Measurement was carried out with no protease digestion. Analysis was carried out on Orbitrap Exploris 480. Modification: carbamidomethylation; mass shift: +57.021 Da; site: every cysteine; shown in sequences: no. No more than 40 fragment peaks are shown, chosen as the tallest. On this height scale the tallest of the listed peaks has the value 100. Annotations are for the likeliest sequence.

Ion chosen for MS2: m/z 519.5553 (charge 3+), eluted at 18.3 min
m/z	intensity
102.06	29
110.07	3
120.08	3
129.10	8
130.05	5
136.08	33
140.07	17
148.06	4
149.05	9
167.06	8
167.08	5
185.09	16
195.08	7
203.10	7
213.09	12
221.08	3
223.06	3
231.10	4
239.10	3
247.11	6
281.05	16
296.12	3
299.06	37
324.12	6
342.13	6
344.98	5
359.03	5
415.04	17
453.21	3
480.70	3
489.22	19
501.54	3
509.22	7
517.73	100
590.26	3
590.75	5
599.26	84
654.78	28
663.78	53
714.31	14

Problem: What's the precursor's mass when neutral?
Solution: Result 1555.644 Da; calc: (m/z − 1.00728) × 3.

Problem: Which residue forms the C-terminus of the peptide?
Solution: That is glutamate (E).

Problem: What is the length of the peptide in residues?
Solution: Its length is 12 residues.

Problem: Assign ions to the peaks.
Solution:
a1 102.06
y1-H2O 130.05
Y immonium 136.08
y1 148.06
a2 203.10
b2-H2O 213.09
b2 231.10
b3-H2O 342.13
y7-NH3++ 480.70
y7++ 489.22
y8-NH3++ 509.22
y8++ 517.73
y9-H2O++ 590.26
y9-NH3++ 590.75
y9++ 599.26
y10-H2O++ 654.78
y10++ 663.78
y11++ 714.31

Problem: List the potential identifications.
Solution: ETEYGPCRREME
ID confidence: 99%

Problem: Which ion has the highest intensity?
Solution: At m/z 517.73: y8++, corresponding to the last 8 residues (GPCRREME), charge 2+.

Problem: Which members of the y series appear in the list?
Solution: y1, y7, y8, y9, y10 and y11.